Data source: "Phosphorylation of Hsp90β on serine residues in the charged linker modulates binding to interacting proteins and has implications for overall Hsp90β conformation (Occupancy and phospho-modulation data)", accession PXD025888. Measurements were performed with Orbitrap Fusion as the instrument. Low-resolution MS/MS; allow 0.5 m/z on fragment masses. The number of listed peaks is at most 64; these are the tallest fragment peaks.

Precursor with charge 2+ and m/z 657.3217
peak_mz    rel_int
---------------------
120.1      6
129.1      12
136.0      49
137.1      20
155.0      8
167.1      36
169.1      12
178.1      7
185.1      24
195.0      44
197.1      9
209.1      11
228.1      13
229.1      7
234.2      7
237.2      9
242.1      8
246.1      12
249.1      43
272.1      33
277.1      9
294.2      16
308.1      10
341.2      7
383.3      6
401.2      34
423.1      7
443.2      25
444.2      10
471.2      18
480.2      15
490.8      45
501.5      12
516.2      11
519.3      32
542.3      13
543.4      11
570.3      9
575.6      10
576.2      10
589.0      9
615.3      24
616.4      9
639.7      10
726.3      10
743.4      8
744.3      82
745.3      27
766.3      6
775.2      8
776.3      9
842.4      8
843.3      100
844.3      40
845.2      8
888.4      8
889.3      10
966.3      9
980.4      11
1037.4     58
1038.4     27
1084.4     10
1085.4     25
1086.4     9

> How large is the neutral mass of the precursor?
1312.629 Da, which is the difference m/z − 1.00728 multiplied by 2.

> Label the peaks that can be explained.
185.1 y1 +R[Label:13C(6)15N(4)] | 272.1 y2 +S | 401.2 y3 +E | 516.2 y4 +D | 615.3 y5 +V | 308.1 y5²⁺ | 744.3 y6 +E | 843.3 y7 +V | 980.4 y8 +H | 490.8 y8²⁺ | 1037.4 y9 +G | 519.3 y9²⁺ | 277.1 b2 +YL | 471.2 b4 +GH | 570.3 b5 +V | 167.1 y1-H2O | 383.3 y3-H2O | 726.3 y6-H2O | 341.2 b6-H2O²⁺ | 249.1 a2 | 443.2 a4 | 616.4 y5+i | 745.3 y6+i | 844.3 y7+i | 1038.4 y9+i

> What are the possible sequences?
YLGHVEVDESR[Label:13C(6)15N(4)], probability 99%

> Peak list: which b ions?
b2, b4 and b5.

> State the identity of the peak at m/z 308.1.
m/z 308.1 is identified as y5²⁺, representing the last 5 residues (VDESR), charge 2+.

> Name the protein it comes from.
Protein numb homolog (NUMB, P49757), residues 43 to 53.